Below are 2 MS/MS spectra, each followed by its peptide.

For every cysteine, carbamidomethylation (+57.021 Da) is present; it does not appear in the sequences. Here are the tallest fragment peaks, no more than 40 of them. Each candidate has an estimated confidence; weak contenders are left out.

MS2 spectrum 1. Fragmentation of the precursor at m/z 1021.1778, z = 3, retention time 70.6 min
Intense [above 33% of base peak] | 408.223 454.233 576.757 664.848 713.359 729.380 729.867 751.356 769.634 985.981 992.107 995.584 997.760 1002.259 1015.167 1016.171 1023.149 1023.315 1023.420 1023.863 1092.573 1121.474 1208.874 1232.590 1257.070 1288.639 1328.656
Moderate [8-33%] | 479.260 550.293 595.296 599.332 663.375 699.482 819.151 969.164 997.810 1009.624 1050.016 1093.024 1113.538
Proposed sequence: VGTDLLEEEITKFEEHVQSVDIAAFNK (0.90)
What each peak is: 408.22 (y3); 479.26 (y4); 550.29 (y5); 663.38 (y6); 1092.57 (y10); 729.38 (y13++); 1288.64 (y22++); 599.33 (b6); 664.85 (b12++); 1093.02 (b19++); 729.87 (b13-NH3++); 1015.17 (prec-H2O+++)

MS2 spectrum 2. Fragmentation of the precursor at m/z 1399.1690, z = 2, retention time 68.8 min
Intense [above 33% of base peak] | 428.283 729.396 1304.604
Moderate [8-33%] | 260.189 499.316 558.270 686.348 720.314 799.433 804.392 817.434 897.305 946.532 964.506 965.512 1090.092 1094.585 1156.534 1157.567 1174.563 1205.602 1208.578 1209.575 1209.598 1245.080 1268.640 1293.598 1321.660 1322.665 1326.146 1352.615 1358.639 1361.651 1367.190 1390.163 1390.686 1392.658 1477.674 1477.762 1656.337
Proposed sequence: IVEFLQSFDEITAM(+15.99)TGDGVNDAPALK (0.90)
What each peak is: 428.28 (y4); 499.32 (y5); 1157.57 (y12); 1304.60 (y13); 817.43 (b7); 964.51 (b8); 1208.58 (b10); 1321.66 (b11); 799.43 (b7-H2O); 1390.16 (prec-H2O++); 965.51 (b8 M+1); 1209.58 (b10 M+1); 1322.67 (b11 M+1)

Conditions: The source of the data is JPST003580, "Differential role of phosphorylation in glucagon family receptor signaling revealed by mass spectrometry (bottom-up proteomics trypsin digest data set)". Source species: Homo sapiens. Sample details: strain: FreeStyle 293-F; material: cells; treatment: vehicle (DMSO); time: 10 min. Protease used: trypsin.